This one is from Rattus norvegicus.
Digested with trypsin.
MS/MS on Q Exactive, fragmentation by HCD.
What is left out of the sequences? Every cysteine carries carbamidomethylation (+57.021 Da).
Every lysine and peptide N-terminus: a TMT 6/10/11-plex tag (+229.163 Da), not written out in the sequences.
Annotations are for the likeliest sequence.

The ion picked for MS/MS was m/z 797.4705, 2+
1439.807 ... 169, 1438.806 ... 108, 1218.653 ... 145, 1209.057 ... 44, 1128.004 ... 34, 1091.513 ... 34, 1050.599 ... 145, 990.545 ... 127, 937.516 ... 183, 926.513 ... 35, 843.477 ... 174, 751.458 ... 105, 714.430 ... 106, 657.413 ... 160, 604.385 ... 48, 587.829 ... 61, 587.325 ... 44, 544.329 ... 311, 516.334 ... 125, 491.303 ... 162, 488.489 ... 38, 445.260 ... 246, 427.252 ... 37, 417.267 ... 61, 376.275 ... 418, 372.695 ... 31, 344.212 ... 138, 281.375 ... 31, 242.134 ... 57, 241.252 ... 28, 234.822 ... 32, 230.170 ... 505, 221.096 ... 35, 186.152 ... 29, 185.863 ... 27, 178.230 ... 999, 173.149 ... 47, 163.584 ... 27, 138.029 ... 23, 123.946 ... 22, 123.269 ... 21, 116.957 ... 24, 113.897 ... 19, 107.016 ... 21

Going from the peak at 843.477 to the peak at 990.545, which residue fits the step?
The step is 147.068; phenylalanine (F) has residue mass 147.068 and matches it.

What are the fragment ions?
376.275 y(1)+
491.303 y(2)+
604.385 y(3)+
751.458 y(4)+
937.516 y(6)+
1050.599 y(7)+
344.212 b(1)+
445.260 b(2)+
544.329 b(3)+
657.413 b(4)+
714.430 b(5)+
843.477 b(6)+
990.545 b(7)+
1218.653 b(9)+
427.252 b(2)-H2O+
417.267 a(2)+
516.334 a(3)+
230.170 cleaved tag

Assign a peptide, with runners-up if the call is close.
1) NTVLGEFIDK, probability 90%

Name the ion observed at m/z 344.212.
The ion b(1)+ accounts for m/z 344.212: the first residue (N), charge 1+.

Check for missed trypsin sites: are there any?
None.